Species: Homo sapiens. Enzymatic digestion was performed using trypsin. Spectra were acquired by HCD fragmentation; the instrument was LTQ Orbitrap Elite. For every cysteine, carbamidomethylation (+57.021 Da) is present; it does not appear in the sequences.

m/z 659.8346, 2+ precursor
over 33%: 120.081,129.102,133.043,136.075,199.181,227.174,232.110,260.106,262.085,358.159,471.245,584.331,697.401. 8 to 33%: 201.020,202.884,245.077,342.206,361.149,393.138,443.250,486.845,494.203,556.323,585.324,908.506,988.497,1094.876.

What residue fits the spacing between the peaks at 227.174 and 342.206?
A difference of 115.032 is observed; it matches aspartate (D), residue mass 115.027.

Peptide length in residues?
A total of 11 residues.

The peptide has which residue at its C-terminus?
It is aspartate (D).

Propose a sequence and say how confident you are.
ILDELLQTCVD, probability 99%

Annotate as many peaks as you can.
y3 at 393.138; b2 at 227.174; b3 at 342.206; b4 at 471.245; b5 at 584.331; b6 at 697.401; b8-H2O at 908.506; a2 at 199.181; a4 at 443.250; internal-LDE at 358.159; Imm-C(cam) at 133.043

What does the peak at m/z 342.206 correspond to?
Identity of m/z 342.206: b3 - the first 3 residues (ILD), charge 1+.

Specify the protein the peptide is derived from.
von Willebrand factor (VWF, P04275), residues 1182 to 1192.

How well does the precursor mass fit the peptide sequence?
Calculated m/z 659.8316 implies an error of +4.6 ppm.